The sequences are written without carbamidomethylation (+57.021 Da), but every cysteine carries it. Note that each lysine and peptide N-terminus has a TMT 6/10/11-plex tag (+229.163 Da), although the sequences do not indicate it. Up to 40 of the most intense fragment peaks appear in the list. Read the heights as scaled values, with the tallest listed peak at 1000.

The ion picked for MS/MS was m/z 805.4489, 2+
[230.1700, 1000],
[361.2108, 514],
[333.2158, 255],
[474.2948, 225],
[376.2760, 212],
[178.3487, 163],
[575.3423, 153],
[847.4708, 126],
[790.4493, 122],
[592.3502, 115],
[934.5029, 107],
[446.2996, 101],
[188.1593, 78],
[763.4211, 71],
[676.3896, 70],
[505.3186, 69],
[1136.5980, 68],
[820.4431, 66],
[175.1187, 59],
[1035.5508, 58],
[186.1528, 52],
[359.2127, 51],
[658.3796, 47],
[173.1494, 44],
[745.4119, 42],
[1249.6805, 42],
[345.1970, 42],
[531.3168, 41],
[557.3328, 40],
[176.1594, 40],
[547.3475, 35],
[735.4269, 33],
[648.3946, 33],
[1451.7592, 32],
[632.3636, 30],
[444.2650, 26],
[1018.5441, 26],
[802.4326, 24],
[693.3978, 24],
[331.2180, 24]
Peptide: MITTSGPTSEK, very strong
PTMs: only the fixed ones | Backbone bonds with an ion: 10 of 10 | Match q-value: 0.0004 | Precursor neutral mass: 1608.883 Da
Fragment ions:
y1: 376.2760
y2: 505.3186
y3: 592.3502
y4: 693.3978
y5: 790.4493
y6: 847.4708
y7: 934.5029
y8: 1035.5508
y9: 1136.5980
y10: 1249.6805
b1: 361.2108
b2: 474.2948
b3: 575.3423
b4: 676.3896
b5: 763.4211
b6: 820.4431
b8: 1018.5441
b3-H2O: 557.3328
b4-H2O: 658.3796
b5-H2O: 745.4119
b6-H2O: 802.4326
a1: 333.2158
a2: 446.2996
a3: 547.3475
a4: 648.3946
a5: 735.4269
tag ion: 230.1700

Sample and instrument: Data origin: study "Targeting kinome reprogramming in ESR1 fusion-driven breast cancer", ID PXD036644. Species listed for the study: Homo sapiens and Mus musculus. Conditions of this sample: material: patient-derived xenograft tumor; clinical group: ER-positive breast cancer; fraction: 05. enzyme=trypsin. Acquisition details: instrument LTQ Orbitrap, fragmentation HCD.